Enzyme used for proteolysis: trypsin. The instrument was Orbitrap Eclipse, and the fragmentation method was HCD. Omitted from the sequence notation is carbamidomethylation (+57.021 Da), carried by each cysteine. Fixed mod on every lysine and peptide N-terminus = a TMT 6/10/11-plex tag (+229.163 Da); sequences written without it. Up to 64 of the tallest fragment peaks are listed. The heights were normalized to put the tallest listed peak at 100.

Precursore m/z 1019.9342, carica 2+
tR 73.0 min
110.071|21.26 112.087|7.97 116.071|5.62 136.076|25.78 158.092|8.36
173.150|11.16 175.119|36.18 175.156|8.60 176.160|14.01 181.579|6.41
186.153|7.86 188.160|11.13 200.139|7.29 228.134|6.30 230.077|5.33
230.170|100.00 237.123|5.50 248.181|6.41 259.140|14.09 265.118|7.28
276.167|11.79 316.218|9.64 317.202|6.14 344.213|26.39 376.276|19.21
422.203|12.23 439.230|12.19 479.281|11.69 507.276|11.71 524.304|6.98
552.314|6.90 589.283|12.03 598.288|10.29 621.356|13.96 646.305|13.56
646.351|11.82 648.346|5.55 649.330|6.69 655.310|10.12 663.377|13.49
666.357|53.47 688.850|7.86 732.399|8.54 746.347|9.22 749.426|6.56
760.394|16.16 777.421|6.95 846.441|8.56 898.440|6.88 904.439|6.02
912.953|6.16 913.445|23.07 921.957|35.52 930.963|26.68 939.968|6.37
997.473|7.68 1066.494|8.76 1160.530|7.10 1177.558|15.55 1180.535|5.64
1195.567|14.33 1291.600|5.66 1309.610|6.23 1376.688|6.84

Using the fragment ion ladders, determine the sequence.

The neutral mass is 2037.854 Da for the 2+ precursor at m/z 1019.9342.

With water plus a proton (19.018) as the starting point, the y ladder from the C-terminus reads:
y1 175.119: +156.101 = R
y2 276.167: +101.048 = T
y3 439.230: +163.063 = Y
y4 552.314: +113.084 = L/I
y5 666.357: +114.043 = N
From: last y ion; to: whole peptide (MH+); difference: 1372.50 = a stretch that the mass alone does not identify

The b-ion series, read from the N-terminus, with a start of 1.007 (one proton):
b1 344.213: +343.206 = N with the terminal +229.16
b2 507.276: +163.063 = Y
b3 663.377: +156.101 = R
b4 777.421: +114.044 = N

Joining the ladders at b 777.421 and y 666.357: 596.09 = a stretch that the mass alone does not identify

Result: NYRN[gap 596.09]NLYTR, incomplete where a mass is shown. Any L could be I.

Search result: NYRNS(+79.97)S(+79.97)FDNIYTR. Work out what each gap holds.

Gap 596.09 -> S(+79.97)S(+79.97)FD (596.092)
Its calculated mass is 2037.855 Da, and the precursor gives 2037.854.

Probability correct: 0.99
Fragment ions: 112.087 is imm(R-NH3), 136.076 is imm(Y), 158.092 is y1-NH3, 175.119 is y1, 230.170 is cleaved tag, 259.140 is y2-NH3, 276.167 is y2, 316.218 is a1, 344.213 is b1, 422.203 is y3-NH3, 439.230 is y3, 479.281 is a2, 507.276 is b2, 552.314 is y4, 646.351 is b3-NH3, 648.346 is y5-H2O, 649.330 is y5-NH3, 663.377 is b3, 666.357 is y5, 749.426 is a4, 760.394 is b4-NH3, 777.421 is b4, 846.441 is b5-H3PO4, 997.473 is y8-H3PO4